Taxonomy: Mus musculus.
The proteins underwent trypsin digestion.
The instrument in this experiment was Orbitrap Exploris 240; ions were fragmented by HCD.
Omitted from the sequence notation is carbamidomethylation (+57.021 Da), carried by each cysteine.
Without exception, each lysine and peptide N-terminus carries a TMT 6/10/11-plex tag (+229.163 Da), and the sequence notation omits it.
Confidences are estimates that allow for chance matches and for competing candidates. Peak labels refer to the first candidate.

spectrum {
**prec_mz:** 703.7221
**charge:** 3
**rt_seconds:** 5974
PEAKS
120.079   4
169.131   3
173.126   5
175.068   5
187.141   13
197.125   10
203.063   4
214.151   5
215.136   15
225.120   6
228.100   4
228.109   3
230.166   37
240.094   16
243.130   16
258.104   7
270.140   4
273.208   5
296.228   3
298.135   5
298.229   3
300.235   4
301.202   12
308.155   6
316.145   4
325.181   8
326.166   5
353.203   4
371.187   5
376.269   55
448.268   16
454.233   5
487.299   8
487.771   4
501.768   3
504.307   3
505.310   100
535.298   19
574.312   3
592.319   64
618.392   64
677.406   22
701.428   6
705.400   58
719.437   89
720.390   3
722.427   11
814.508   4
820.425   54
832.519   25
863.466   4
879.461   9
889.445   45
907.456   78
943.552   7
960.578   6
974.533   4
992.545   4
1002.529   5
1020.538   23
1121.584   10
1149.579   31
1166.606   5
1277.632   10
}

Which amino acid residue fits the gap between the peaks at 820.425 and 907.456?
The residue mass of serine (S) is 87.032, which matches the gap of 87.031.

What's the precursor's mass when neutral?
The m/z less the proton mass (1.00728), all multiplied by 3, is 2108.144 Da.

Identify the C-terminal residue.
That is lysine (K).

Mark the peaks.
immonium F 120.079
N[Deamidated]S-CO internal 175.068
LT-CO internal 187.141
LT-H2O internal 197.125
N[Deamidated]S internal 203.063
LT internal 215.136
LE-H2O internal 225.120
whole tag 230.166
EQ-H2O internal 240.094
LE internal 243.130
EQ internal 258.104
a1 273.208
LN[Deamidated]S-H2O internal 298.135
b1 301.202
LN[Deamidated]S internal 316.145
LEQ internal 371.187
y1 376.269
b2 448.268
y2-H2O 487.299
y2 505.310
b3 535.298
b4-H2O 574.312
b4 592.319
y3 618.392
a5 677.406
y4-H2O 701.428
b5 705.400
y4 719.437
y5-H2O 814.508
b6 820.425
y5 832.519
a7 879.461
b7-H2O 889.445
b7 907.456
y6-NH3 943.552
y6 960.578
a8 992.545
b8-H2O 1002.529
b8 1020.538
a9 1121.584
b9 1149.579
b10 1277.632

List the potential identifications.
AFSGLN[Deamidated]SLEQLTLEK
P(correct): 0.99

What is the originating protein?
Leucine-rich repeat and immunoglobulin-like domain-containing nogo receptor-interacting protein 1 (Lingo1, Q9D1T0), residues 180 to 194.